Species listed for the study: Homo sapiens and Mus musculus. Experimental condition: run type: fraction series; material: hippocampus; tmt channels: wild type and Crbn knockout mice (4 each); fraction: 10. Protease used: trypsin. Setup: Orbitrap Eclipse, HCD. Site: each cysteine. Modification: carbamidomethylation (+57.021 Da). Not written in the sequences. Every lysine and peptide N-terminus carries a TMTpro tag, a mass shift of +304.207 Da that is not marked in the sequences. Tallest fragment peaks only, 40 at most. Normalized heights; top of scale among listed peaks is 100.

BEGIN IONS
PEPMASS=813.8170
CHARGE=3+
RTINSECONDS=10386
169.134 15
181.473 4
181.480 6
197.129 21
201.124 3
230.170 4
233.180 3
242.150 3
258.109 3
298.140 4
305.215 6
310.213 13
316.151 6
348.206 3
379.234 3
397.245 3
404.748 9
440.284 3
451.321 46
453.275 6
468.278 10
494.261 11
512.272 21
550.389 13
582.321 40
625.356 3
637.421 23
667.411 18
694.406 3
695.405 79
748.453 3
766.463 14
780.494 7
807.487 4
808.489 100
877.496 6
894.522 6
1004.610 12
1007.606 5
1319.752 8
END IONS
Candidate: YNIIPVLSDILQESVK (very strong)
Mods: only the fixed ones; Monoisotopic mass: 2438.4282 Da; Precursor error: +0.4 ppm; Bonds covered: 12 of 15; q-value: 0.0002; Order taken from the database: P5-V6, L7-D9
Ions assigned: 451.321 [y1]; 550.389 [y2]; 637.421 [y3]; 766.463 [y4]; 894.522 [y5]; 1007.606 [y6]; 468.278 [b1]; 582.321 [b2]; 695.405 [b3]; 808.489 [b4]; 1004.610 [b6]; 1319.752 [b9]; 748.453 [y4-H2O]; 877.496 [y5-NH3]; 440.284 [a1]; 667.411 [a3]; 780.494 [a4]; 169.134 [int PV-CO]; 197.129 [int PV]; 201.124 [int LS]; 242.150 [int LQ]; 258.109 [int QE]; 298.140 [int LSD-H2O]; 310.213 [int IPV]; 316.151 [int LSD]; 397.245 [int PVLS]; 512.272 [int PVLSD]; 625.356 [int PVLSDI]; 305.215 [intact tag]